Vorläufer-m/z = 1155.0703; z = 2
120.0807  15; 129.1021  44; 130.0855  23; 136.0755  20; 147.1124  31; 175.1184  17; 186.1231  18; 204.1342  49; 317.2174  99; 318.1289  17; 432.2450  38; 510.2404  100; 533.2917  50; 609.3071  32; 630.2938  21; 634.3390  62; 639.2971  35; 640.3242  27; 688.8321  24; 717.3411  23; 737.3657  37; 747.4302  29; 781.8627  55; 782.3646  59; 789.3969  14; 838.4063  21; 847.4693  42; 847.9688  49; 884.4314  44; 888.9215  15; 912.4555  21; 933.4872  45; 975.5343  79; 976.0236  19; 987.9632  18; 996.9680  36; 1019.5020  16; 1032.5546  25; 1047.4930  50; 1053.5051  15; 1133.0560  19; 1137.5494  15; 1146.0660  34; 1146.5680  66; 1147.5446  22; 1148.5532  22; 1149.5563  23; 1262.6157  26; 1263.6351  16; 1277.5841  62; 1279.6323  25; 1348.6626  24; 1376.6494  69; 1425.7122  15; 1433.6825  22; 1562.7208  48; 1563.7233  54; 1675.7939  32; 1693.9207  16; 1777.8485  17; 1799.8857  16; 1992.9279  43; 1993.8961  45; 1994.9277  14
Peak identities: y1 +K = 147.1124 | y2 +G = 204.1342 | y3 +L = 317.2174 | y4 +D = 432.2450 | y5 +T = 533.2917 | y6 +T = 634.3390 | y7 +I = 747.4302 | y9 +GE = 933.4872 | y10 +V = 1032.5546 | y13 +YTE = 1425.7122 | y16 +VQF = 1799.8857 | b4 = 510.2404 | b5 +V = 609.3071 | b6 +Q = 737.3657 | b7 +F = 884.4314 | b8 +Y = 1047.4930 | b9 +T = 1148.5532 | b10 +E = 1277.5841 | b10^2 = 639.2971 | b11 +V = 1376.6494 | b11^2 = 688.8321 | b12 +G = 1433.6825 | b12^2 = 717.3411 | b13 +E = 1562.7208 | b13^2 = 781.8627 | b14 +I = 1675.7939 | b14^2 = 838.4063 | b15^2 +T = 888.9215 | b17 +TD = 1992.9279 | b17^2 = 996.9680 | b18^2 +L = 1053.5051 | y1-18 = 129.1021 | y1-17 = 130.0855 | y2-18 = 186.1231 | b10-18^2 = 630.2938 | b17-18^2 = 987.9632 | a8 = 1019.5020 | a11 = 1348.6626 | p-18^2 = 1146.0660 | p-17^2 = 1146.5680 | internal TTD = 318.1289 | imm. F = 120.0807 | imm. Y = 136.0755 | b13^2+i = 782.3646 | b9+i = 1149.5563 | b13+i = 1563.7233
Putative peptide: RHTDVQFYTEVGEITTDLGK, probability 0.99
Modifications: none; Monoisotopic mass: 2308.1335 Da; Mass error: -3.2 ppm

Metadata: The sample was taken from Homo sapiens. The protease used was trypsin. The data were collected using HCD fragmentation.